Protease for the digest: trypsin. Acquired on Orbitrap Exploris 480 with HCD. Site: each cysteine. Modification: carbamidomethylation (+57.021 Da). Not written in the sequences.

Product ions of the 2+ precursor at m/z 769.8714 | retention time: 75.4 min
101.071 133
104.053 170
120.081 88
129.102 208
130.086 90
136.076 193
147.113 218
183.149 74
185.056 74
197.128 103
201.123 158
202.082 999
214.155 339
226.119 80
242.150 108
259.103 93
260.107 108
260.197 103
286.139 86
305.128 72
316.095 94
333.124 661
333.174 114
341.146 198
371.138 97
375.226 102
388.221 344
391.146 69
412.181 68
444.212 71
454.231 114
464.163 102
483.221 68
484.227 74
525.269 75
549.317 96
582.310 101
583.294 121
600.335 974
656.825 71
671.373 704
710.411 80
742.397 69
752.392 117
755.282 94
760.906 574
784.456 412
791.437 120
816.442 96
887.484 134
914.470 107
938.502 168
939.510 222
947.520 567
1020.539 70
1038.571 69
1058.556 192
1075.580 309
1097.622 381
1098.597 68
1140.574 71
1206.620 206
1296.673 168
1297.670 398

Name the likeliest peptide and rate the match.
SNMMQYIAPQDLK
Probability correct: 0.99

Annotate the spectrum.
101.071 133 Imm-Q
104.053 170 Imm-M
120.081 88 unassigned
129.102 208 y1-18
130.086 90 y1-17
136.076 193 Imm-Y
147.113 218 y1
183.149 74 unassigned
185.056 74 b2-17
197.128 103 unassigned
201.123 158 unassigned
202.082 999 b2
214.155 339 unassigned
226.119 80 internal PQ
242.150 108 unassigned
259.103 93 unassigned
260.107 108 internal MQ
260.197 103 y2
286.139 86 unassigned
305.128 72 a3
316.095 94 b3-17
333.124 661 b3
333.174 114 unassigned
341.146 198 internal PQD
371.138 97 unassigned
375.226 102 y3
388.221 344 unassigned
391.146 69 internal MMQ
412.181 68 internal APQD
444.212 71 unassigned
454.231 114 internal PQDL
464.163 102 b4
483.221 68 unassigned
484.227 74 unassigned
525.269 75 unassigned
549.317 96 unassigned
582.310 101 unassigned
583.294 121 unassigned
600.335 974 y5
656.825 71 unassigned
671.373 704 y6
710.411 80 unassigned
742.397 69 unassigned
752.392 117 unassigned
755.282 94 b6
760.906 574 unassigned
784.456 412 y7
791.437 120 unassigned
816.442 96 unassigned
887.484 134 unassigned
914.470 107 unassigned
938.502 168 unassigned
939.510 222 unassigned
947.520 567 y8
1020.539 70 unassigned
1038.571 69 unassigned
1058.556 192 y9-17
1075.580 309 y9
1097.622 381 unassigned
1098.597 68 unassigned
1140.574 71 unassigned
1206.620 206 y10
1296.673 168 unassigned
1297.670 398 unassigned